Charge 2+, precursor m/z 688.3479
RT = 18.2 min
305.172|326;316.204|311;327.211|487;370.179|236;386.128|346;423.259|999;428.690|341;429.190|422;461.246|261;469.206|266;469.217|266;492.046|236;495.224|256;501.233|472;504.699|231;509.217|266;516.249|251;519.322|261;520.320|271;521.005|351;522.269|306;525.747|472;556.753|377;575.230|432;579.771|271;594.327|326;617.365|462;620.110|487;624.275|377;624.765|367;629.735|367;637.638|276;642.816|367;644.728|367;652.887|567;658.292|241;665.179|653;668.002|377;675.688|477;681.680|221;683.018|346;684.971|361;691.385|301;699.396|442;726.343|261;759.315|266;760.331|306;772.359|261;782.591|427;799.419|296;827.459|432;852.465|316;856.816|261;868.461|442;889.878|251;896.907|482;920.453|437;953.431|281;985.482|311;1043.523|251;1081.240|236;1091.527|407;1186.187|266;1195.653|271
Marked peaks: 423.26 y4; 520.32 y5; 617.37 y6; 516.25 b5; 759.32 b7; 428.69 b8^2; 953.43 b9; 525.75 b10^2
First choice: ESNKGNEPPPPPL
How sure: 85%
Modified residues: none | Molecular formula: C60H94N16O21 | Monoisotopic mass: 1374.6779 Da | Mass error: +2.4 ppm | Intensity explained: 15% | Backbone bonds with an ion: 5 of 12 | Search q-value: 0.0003 | Species: Mus musculus

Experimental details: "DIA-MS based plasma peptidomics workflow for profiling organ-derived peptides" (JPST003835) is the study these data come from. organism=Mus musculus. Sample details: material: pancreas; extract: endogenous peptide extract. A protease was not used on the sample before the peptides were measured. Spectra from timsTOF HT.